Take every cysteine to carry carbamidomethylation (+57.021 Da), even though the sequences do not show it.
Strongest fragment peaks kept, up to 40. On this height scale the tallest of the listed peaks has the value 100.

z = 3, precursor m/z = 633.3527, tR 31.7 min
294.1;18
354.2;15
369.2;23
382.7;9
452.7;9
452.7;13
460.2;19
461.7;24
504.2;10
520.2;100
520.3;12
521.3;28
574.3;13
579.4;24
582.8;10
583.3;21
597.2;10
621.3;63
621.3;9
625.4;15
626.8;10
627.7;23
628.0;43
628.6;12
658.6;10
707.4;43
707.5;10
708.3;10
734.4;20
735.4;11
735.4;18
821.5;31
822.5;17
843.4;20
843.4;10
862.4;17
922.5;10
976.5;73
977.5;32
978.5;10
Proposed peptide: VLRPLQNTGGQLTPEFK - 0.99
PTMs: none
Error: -3.1 ppm
Matched intensity: 70%
Backbone bonds with an ion: 12 of 16
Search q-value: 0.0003
Explained peaks:
* 294.1 = y(2)
* 354.2 = b(6)++
* 369.2 = b(3)
* 452.7 = b(8)-H2O++
* 460.2 = y(8)++
* 461.7 = b(8)++
* 520.2 = y(4)
* 579.4 = b(5)
* 583.3 = b(11)++
* 621.3 = y(5)
* 627.7 = prec-H2O+++
* 707.4 = b(6)
* 734.4 = y(6)
* 735.4 = y(6) isotope
* 821.5 = b(7)
* 822.5 = b(7) isotope
* 843.4 = y(15)++
* 862.4 = y(7)
* 922.5 = b(8)
* 976.5 = y(9)
* 977.5 = y(9) isotope

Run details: Sample: Euglena gracilis. Digestion enzyme: trypsin. Fragment m/z values are accurate only to about 0.5.